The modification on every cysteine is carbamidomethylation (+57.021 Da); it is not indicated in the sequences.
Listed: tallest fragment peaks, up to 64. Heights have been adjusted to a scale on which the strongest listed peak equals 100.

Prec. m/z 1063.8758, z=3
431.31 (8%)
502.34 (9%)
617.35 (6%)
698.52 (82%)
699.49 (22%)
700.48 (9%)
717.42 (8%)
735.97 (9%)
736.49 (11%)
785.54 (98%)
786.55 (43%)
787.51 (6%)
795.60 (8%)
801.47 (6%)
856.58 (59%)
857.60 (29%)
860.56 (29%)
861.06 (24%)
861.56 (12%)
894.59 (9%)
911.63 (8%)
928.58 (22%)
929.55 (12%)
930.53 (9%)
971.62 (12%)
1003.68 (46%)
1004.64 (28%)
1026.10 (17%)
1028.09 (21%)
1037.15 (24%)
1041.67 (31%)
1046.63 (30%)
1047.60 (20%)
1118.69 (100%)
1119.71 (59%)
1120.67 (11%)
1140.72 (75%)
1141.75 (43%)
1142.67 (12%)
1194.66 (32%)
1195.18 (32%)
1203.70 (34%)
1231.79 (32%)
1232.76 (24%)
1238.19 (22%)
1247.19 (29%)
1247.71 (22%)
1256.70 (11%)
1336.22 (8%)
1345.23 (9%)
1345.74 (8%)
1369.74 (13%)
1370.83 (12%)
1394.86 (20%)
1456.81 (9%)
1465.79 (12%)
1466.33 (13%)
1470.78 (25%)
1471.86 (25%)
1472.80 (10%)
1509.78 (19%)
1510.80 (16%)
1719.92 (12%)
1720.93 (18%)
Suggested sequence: MDPVRDTLLVDNTPIDYLDFASPVAGLGGK (near certain, 99%)
Modifications: none
Chemical formula: C142H225N35O46S
Calculated mass: 3188.6064 Da
Explained intensity: 64%
Precursor neutral mass: 3188.606 Da
Stretches of unproven order: M1-L8, D11-N12, P14-I15, P23-A25, G26-K30
Explained peaks:
431.31 y5+
502.34 y6+ or y11++
698.52 y8+
699.49 y8+ isotope
735.97 b13++
785.54 y9+
786.55 y9+ isotope
856.58 y10+
857.60 y10+ isotope
860.56 y17++
928.58 b8+
929.55 b8+ isotope
1003.68 y11+
1004.64 y11+ isotope
1041.67 b9+
1118.69 y12+
1119.71 y12+ isotope
1140.72 b10+
1141.75 b10+ isotope
1231.79 y13+
1232.76 y13+ isotope
1369.74 b12+
1370.83 b12+ isotope
1394.86 y14+
1470.78 b13+
1509.78 y15+
1510.80 y15+ isotope
1719.92 y17+

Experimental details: The biological material was derived from Acidithiobacillus caldus. Cells pelleted, proteins acetone-precipitated, urea/thiourea dissolved, reduced, alkylated, digested with LysC and trypsin, STAGE-tip cleanup; nanoUPLC HSS T3 C18, 180 min gradient, LTQ Orbitrap Elite positive mode, CID ion-trap MS/MS. Conditions of this sample: material: planktonic cells. The digesting enzyme was trypsin. Spectra were acquired on LTQ Orbitrap Elite. The fragment scans are low resolution (about ±0.5 m/z).